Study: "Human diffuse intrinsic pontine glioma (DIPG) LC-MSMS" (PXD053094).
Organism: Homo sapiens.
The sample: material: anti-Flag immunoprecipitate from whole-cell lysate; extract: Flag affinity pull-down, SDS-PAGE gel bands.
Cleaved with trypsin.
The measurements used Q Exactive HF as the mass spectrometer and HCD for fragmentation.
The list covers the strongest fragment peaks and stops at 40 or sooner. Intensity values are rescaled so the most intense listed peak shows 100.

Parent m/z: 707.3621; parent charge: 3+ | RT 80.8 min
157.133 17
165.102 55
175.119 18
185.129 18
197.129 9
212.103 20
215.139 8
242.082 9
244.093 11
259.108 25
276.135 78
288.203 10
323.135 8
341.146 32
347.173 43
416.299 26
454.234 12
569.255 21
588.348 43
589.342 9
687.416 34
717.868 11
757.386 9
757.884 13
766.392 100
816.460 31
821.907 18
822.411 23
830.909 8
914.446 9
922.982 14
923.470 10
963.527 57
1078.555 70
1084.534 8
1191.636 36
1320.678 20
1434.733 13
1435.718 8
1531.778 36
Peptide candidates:
* FQALEPNELDFEVGDKIR - confident
Formula: C95H146N24O31
Calculated mass: 2119.0586 Da
Explained intensity: 86%
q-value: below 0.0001
From protein: Dynamin-binding protein (DNMBP, Q6XZF7)
Protein's organism: Homo sapiens
Neutral mass: 2119.064 Da
Order not shown by the fragments: F1-Q2, G14-D15
Matched peaks: 175.119 y1 | 288.203 y2 | 416.299 y3 | 588.348 y5 | 687.416 y6 | 816.460 y7 | 963.527 y8 | 1078.555 y9 | 1191.636 y10 | 1320.678 y11 | 1434.733 y12 | 717.868 y12++ | 1531.778 y13 | 766.392 y13++ | 830.909 y14++ | 922.982 y16++ | 276.135 b2 | 347.173 b3 | 757.386 y13-H2O++ | 757.884 y13-NH3++ | 821.907 y14-H2O++ | 259.108 b2-NH3 | 157.133 int AL-CO | 185.129 int AL | 212.103 int PN | 244.093 int NE | 323.135 int EPN-H2O | 341.146 int EPN | 569.255 int PNELD | 822.411 y14-H2O++ M+1